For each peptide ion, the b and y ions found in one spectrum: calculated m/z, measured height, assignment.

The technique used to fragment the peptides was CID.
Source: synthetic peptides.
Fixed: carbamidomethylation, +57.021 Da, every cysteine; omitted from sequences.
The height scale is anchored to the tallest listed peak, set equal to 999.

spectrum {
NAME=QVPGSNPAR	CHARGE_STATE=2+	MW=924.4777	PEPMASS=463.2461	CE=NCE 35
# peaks
(175.119 | 24) y1
(228.134 | 219) b2
(229.130 | 26) y4 2+
(246.156 | 4) y2
(301.156 | 2) y6 2+
(325.187 | 11) b3
(343.209 | 34) y3
(349.683 | 999) y7 2+
(382.208 | 4) b4
(399.217 | 28) y8 2+
(457.252 | 81) y4
(469.241 | 4) b5
(544.284 | 18) y5
(601.305 | 18) y6
(680.336 | 5) b7
(698.358 | 650) y7
(751.373 | 10) b8
(797.426 | 6) y8
}

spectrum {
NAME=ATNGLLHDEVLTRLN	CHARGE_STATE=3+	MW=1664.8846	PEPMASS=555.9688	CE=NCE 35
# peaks
(173.092 | 22) b2
(246.145 | 31) y2
(252.150 | 6) y4 2+
(287.135 | 13) b3
(308.692 | 67) y5 2+
(344.156 | 15) b4
(354.195 | 27) b7 2+
(358.227 | 21) y6 2+
(402.246 | 114) y3
(411.709 | 153) b8 2+
(457.241 | 504) b5
(476.230 | 51) b9 2+
(480.261 | 68) y8 2+
(503.294 | 343) y4
(525.764 | 278) b10 2+
(548.791 | 46) y9 2+
(570.325 | 19) b6
(582.306 | 115) b11 2+
(605.333 | 170) y10 2+
(616.378 | 335) y5
(632.830 | 52) b12 2+
(661.875 | 85) y11 2+
(690.386 | 288) y12 2+
(707.383 | 19) b7
(710.881 | 168) b13 2+
(715.446 | 62) y6
(747.407 | 999) y13 2+
(767.423 | 335) b14 2+
(797.931 | 26) y14 2+
(822.410 | 13) b8
(844.489 | 165) y7
(951.453 | 48) b9
(959.516 | 11) y8
(1050.521 | 54) b10
(1096.575 | 1) y9
(1163.605 | 2) b11
}

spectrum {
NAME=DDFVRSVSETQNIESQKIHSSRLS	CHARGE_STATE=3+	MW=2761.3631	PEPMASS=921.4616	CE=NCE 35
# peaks
(275.153 | 3) y5 2+
(317.153 | 7) b5 2+
(375.235 | 40) y3
(378.130 | 37) b3
(400.225 | 23) y7 2+
(410.203 | 18) b7 2+
(462.267 | 113) y4
(464.272 | 55) y8 2+
(477.198 | 15) b4
(518.241 | 30) b9 2+
(528.301 | 16) y9 2+
(549.299 | 401) y5
(571.817 | 186) y10 2+
(632.794 | 63) b11 2+
(633.299 | 118) b5
(636.339 | 81) y11 2+
(686.358 | 999) y6
(689.815 | 89) b12 2+
(692.881 | 55) y12 2+
(720.331 | 69) b6
(746.357 | 130) b13 2+
(749.902 | 124) y13 2+
(799.442 | 704) y7
(813.932 | 84) y14 2+
(819.400 | 288) b7
(854.395 | 118) b15 2+
(864.455 | 420) y15 2+
(906.432 | 174) b8
(927.537 | 134) y8
(972.493 | 142) y17 2+
(982.471 | 61) b17 2+
(1022.027 | 96) y18 2+
(1035.474 | 383) b9
(1039.013 | 273) b18 2+
(1055.596 | 129) y9
(1065.543 | 147) y19 2+
(1107.543 | 339) b19 2+
(1136.522 | 132) b10
(1142.628 | 288) y10
(1143.594 | 174) y20 2+
(1151.059 | 101) b20 2+
(1194.575 | 79) b21 2+
(1264.580 | 227) b11
(1266.662 | 44) y22 2+
(1271.670 | 325) y11
(1272.625 | 123) b22 2+
(1378.623 | 153) b12
(1384.754 | 35) y12
(1491.707 | 124) b13
(1498.797 | 47) y13
(1620.750 | 168) b14
(1707.782 | 39) b15
(1727.903 | 2) y15
(1835.841 | 44) b16
(1963.936 | 19) b17
}

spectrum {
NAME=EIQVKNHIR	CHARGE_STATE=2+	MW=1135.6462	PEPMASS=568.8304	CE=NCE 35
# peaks
(175.119 | 107) y1
(243.134 | 37) b2
(270.156 | 8) y4 2+
(288.203 | 103) y2
(334.204 | 13) y5 2+
(371.193 | 213) b3
(383.738 | 52) y6 2+
(425.233 | 212) b7 2+
(425.262 | 212) y3
(447.767 | 257) y7 2+
(470.261 | 213) b4
(481.775 | 171) b8 2+
(504.309 | 567) y8 2+
(539.305 | 999) y4
(598.356 | 71) b5
(667.400 | 529) y5
(712.399 | 89) b6
(766.468 | 413) y6
(849.458 | 74) b7
(894.527 | 234) y7
(962.542 | 131) b8
(1007.611 | 134) y8
}

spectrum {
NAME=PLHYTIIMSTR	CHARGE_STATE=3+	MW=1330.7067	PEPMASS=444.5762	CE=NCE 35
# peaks
(175.119 | 28) y1
(182.103 | 6) y3 2+
(211.144 | 6) b2
(247.623 | 125) y4 2+
(256.137 | 3) b4 2+
(276.167 | 42) y2
(304.165 | 352) y5 2+
(306.661 | 110) b5 2+
(348.203 | 20) b3
(360.707 | 49) y6 2+
(363.199 | 853) y3
(363.203 | 853) b6 2+
(411.231 | 95) y7 2+
(419.745 | 679) b7 2+
(485.265 | 145) b8 2+
(492.763 | 14) y8 2+
(494.239 | 999) y4
(511.266 | 23) b4
(528.781 | 16) b9 2+
(561.292 | 20) y9 2+
(607.323 | 401) y5
(612.314 | 135) b5
(617.834 | 12) y10 2+
(720.407 | 43) y6
(725.398 | 500) b6
(821.455 | 3) y7
(838.482 | 150) b7
}

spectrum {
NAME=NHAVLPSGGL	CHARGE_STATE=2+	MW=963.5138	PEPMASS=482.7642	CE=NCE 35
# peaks
(189.123 | 44) y2
(246.145 | 47) y3
(252.109 | 13) b2
(268.153 | 2) b5 2+
(316.679 | 6) b6 2+
(323.146 | 36) b3
(333.177 | 24) y4
(388.706 | 19) b8 2+
(417.217 | 251) b9 2+
(422.215 | 345) b4
(425.743 | 6) y9 2+
(430.230 | 999) y5
(535.299 | 992) b5
(543.314 | 313) y6
(632.352 | 31) b6
(642.382 | 5) y7
(713.419 | 4) y8
(719.383 | 110) b7
(776.405 | 105) b8
(833.426 | 195) b9
(850.478 | 2) y9
}

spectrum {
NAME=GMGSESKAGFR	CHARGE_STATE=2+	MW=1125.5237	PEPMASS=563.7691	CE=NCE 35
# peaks
(175.119 | 43) y1
(189.069 | 54) b2
(246.091 | 25) b3
(322.187 | 39) y2
(333.123 | 64) b4
(333.190 | 64) y6 2+
(339.150 | 2) b7 2+
(374.668 | 1) b8 2+
(379.209 | 287) y3
(397.711 | 52) y7 2+
(403.179 | 3) b9 2+
(441.227 | 170) y8 2+
(450.246 | 502) y4
(462.165 | 39) b5
(469.738 | 999) y9 2+
(476.713 | 2) b10 2+
(535.258 | 161) y10 2+
(549.197 | 55) b6
(578.341 | 205) y5
(665.373 | 588) y6
(677.292 | 69) b7
(748.329 | 112) b8
(794.416 | 250) y7
(805.351 | 28) b9
(881.448 | 76) y8
(938.469 | 372) y9
(952.419 | 63) b10
}

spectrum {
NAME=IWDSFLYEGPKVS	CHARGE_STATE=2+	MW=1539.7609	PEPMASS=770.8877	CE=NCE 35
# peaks
(300.171 | 307) b2
(333.213 | 26) y3
(390.200 | 12) y7 2+
(415.198 | 212) b3
(430.266 | 140) y4
(487.287 | 510) y5
(502.230 | 96) b4
(520.277 | 15) y9 2+
(616.330 | 648) y6
(621.306 | 80) y11 2+
(649.298 | 264) b5
(668.832 | 233) b11 2+
(714.346 | 325) y12 2+
(762.382 | 373) b6
(779.393 | 573) y7
(892.477 | 613) y8
(925.445 | 464) b7
(1039.546 | 243) y9
(1054.488 | 408) b8
(1111.510 | 166) b9
(1126.578 | 379) y10
(1208.562 | 27) b10
(1241.605 | 999) y11
(1336.657 | 263) b11
(1427.684 | 58) y12
(1435.726 | 11) b12
}

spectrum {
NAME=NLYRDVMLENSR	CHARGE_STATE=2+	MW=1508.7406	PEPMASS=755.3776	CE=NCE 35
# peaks
(228.134 | 25) b2
(262.151 | 45) y2
(375.184 | 6) y6 2+
(376.194 | 525) y3
(381.201 | 6) b6 2+
(391.198 | 108) b3
(446.721 | 5) b7 2+
(482.232 | 7) y8 2+
(503.263 | 4) b8 2+
(505.237 | 245) y4
(547.299 | 203) b4
(560.282 | 99) y9 2+
(618.321 | 255) y5
(624.806 | 48) b10 2+
(641.814 | 182) y10 2+
(662.326 | 937) b5
(668.322 | 57) b11 2+
(698.356 | 126) y11 2+
(749.361 | 350) y6
(761.394 | 62) b6
(848.429 | 999) y7
(892.435 | 343) b7
(963.456 | 596) y8
(1005.519 | 373) b8
(1119.557 | 26) y9
(1134.561 | 813) b9
(1248.604 | 175) b10
(1282.621 | 2) y10
(1335.636 | 141) b11
}